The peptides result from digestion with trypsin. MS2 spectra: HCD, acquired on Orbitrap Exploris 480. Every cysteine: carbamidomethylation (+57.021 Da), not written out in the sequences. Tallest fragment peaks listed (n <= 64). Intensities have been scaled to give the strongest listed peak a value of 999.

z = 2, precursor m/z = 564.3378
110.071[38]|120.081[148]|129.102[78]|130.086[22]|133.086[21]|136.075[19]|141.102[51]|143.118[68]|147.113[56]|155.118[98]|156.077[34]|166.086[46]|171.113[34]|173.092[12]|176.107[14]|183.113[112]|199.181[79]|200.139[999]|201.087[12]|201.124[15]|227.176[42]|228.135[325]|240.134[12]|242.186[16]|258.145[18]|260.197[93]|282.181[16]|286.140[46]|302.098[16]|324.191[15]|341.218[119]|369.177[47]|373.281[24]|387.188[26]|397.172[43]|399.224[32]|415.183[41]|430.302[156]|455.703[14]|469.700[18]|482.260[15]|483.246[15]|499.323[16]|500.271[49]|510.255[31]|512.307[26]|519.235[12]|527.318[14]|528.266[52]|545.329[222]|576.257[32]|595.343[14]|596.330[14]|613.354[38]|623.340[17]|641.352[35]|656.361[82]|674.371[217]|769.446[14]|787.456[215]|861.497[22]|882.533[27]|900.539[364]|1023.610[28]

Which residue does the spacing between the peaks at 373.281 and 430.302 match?
The residue matching the gap of 57.021 is glycine (G), residue mass 57.021.

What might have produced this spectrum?
1. NILIEN(+0.98)GILK [0.99]

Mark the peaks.
ion	m/z
a2	200.139
y8	900.539
b2	228.135
y5	545.329
y6	674.371
y7	787.456
y4	430.302
b3	341.218
y2	260.197
y6-H2O	656.361
internal IL-CO	199.181
y1-H2O	129.102
internal GI-CO	143.118
y1	147.113
internal N(+0.98)GI	286.140
internal IL	227.176
internal IEN(+0.98)G	415.183
internal GI	171.113
internal N(+0.98)GIL	399.224
y8-H2O	882.533
y3	373.281
y1-NH3	130.086
internal EN(+0.98)G	302.098
y2-H2O	242.186
b3-NH3	324.191
y7-H2O	769.446

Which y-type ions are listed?
y1, y2, y3, y4, y5, y6, y7 and y8.

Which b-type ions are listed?
b2 and b3.

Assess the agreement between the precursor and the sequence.
The mass error is +1.1 ppm, as the calculated m/z is 564.3372.